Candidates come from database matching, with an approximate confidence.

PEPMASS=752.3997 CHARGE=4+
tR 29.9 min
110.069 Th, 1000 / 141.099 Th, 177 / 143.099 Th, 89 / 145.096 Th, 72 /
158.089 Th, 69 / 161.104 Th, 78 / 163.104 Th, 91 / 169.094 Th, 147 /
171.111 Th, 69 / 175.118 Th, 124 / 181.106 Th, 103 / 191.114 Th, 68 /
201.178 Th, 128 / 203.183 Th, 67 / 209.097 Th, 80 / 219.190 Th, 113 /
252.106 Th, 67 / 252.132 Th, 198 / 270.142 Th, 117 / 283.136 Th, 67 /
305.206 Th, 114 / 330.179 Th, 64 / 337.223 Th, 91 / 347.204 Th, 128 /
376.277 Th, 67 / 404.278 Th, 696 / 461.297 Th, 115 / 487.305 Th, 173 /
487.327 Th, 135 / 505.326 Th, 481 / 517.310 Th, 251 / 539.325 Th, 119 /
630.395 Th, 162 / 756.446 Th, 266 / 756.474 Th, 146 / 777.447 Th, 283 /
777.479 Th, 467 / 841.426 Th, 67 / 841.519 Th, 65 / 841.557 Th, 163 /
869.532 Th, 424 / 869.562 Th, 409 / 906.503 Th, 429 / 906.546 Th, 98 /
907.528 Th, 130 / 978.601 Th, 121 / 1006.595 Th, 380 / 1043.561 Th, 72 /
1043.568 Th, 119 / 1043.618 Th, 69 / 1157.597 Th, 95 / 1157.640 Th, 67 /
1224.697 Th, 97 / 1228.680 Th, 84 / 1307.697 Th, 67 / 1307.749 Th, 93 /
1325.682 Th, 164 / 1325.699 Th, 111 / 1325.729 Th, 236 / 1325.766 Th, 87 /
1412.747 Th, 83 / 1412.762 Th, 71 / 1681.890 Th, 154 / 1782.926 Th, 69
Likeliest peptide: (itraq8)-VTPPGLHAFTPATSPANHEFIAVATR
Reliability: near certain, 99%
Modifications: an iTRAQ 8-plex tag on the N-terminus; Elemental formula: C130[13C]7H212N37[15N]O38; Mass error: -11.1 ppm; Backbone bonds with an ion: 18 of 25; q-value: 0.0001; Protein match: Dipeptidylpeptidase IV N-terminal domain-containing protein (Ahy_A08g038268, A0A445BT13); Protein positions: 303-328; Residues the ladder does not order: P3-G5, P11-T13, P15-A16, A22-V23, A24-T25
Peak labels: 110.069 is Imm-H | 158.089 is y1-NH3 | 171.111 is int GL | 175.118 is y1 | 252.106 is int NH | 252.132 is int PPG | 270.142 is int TPA | 330.179 is y3-NH3 | 347.204 is y3 | 404.278 is b1 | 487.327 is b2-H2O | 505.326 is b2 | 517.310 is y5 | 539.325 is b8^2 | 630.395 is y6 | 756.446 is b5 | 777.447 is y7 | 841.426 is y16^2 | 869.532 is b6 | 906.503 is y8 | 978.601 is a7 | 1006.595 is b7 | 1043.561 is y9 | 1157.597 is y10 | 1224.697 is b9 | 1307.697 is y12-H2O | 1307.749 is b10-H2O | 1325.699 is y12 | 1325.766 is b10 | 1412.747 is y13 | 1681.890 is b14 | 1782.926 is y17

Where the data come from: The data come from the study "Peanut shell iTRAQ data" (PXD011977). Sample from Arachis hypogaea. The proteins underwent trypsin digestion. These spectra were measured on TripleTOF 5600.